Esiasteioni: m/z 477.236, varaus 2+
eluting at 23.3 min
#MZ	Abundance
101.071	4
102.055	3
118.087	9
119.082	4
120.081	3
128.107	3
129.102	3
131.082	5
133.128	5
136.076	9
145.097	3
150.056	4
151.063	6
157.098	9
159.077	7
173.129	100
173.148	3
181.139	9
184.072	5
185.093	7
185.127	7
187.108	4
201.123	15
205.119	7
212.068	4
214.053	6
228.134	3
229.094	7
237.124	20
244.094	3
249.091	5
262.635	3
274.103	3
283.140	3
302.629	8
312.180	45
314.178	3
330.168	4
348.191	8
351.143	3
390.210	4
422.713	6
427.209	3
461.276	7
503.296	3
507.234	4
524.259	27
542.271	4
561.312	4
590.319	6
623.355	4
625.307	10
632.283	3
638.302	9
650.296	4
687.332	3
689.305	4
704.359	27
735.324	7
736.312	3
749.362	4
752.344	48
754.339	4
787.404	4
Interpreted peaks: y1 (118.09), y2 (205.12), b2 (159.08), b3 (274.10), b6 (650.30), b7 (749.36), y2-H2O (187.11), b6-H2O (632.28), a2 (131.08), Imm-E (102.06)
Rank 1: TGDEK(+4)DVSV (50%); or something unlisted (50%)

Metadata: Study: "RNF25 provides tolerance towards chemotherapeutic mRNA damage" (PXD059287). Taxon: Homo sapiens. Conditions of this sample: strain: HAP1; material: cells; dose: 5 µM; time: 4 hours; extract: diGly (ubiquitin remnant) peptide enrichment. Cleaved with trypsin. Fragment spectra were generated by HCD and measured on Q Exactive Plus.